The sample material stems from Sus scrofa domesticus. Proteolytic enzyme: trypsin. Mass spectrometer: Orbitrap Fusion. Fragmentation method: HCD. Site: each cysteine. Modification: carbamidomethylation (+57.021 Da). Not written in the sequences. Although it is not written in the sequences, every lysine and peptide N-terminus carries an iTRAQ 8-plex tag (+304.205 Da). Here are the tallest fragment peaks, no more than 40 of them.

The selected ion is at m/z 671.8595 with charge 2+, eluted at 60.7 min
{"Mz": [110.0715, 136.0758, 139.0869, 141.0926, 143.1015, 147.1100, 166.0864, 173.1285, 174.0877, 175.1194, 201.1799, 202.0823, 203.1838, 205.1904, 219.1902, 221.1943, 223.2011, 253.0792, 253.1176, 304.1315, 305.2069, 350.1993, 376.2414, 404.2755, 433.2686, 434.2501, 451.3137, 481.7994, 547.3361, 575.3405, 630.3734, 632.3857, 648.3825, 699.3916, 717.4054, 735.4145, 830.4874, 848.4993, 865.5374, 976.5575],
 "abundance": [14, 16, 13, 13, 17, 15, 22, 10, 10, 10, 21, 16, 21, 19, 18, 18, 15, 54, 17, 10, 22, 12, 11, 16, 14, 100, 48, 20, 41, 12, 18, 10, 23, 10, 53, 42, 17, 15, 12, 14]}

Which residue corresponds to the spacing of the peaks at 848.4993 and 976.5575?
The gap amounts to 128.0582; the matching residue is glutamine (Q) at residue mass 128.0586.

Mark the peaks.
* 166.0864 = y1
* 253.1176 = y2
* 434.2501 = b1
* 547.3361 = b2
* 648.3825 = b3
* 735.4145 = b4
* 848.4993 = b5
* 976.5575 = b6
* 630.3734 = b3-H2O
* 717.4054 = b4-H2O
* 830.4874 = b5-H2O
* 174.0877 = internal-NS-CO
* 202.0823 = internal-NS

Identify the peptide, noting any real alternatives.
EITSLQNSF (confidence 99%)

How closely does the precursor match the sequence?
Calculated m/z: 671.8614; error: -2.9 ppm.

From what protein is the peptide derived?
Sarcolemmal membrane-associated protein (SLMAP, A0A8D0M0R7), residues 646 to 654; it is shared, with other genes numbering 5.

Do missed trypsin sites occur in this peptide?
It has none.

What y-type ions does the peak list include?
y1 and y2.